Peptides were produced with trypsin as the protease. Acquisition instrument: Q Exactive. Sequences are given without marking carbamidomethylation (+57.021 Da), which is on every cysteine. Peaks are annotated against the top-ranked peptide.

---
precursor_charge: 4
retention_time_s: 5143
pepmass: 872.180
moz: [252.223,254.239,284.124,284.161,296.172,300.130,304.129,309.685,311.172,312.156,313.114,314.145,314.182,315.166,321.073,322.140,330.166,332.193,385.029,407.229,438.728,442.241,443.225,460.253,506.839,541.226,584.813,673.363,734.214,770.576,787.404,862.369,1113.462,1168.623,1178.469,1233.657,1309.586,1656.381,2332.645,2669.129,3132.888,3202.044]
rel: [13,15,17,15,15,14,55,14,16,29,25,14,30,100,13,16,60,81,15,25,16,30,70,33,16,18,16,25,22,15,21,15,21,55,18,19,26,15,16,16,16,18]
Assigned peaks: 332.193 -> y3, 460.253 -> y4, 673.363 -> y6, 787.404 -> y7, 1233.657 -> y11, 330.166 -> b3, 314.182 -> y3-H2O, 315.166 -> y3-NH3, 442.241 -> y4-H2O, 443.225 -> y4-NH3, 312.156 -> b3-H2O, 541.226 -> b5-NH3, 300.130 -> int NNA, 314.145 -> int QQG
Suggested sequence: DLTNNAFYYRTYNDMTIRVAYLNNVQQGK (prob. 0.60); or none of these (prob. 0.40)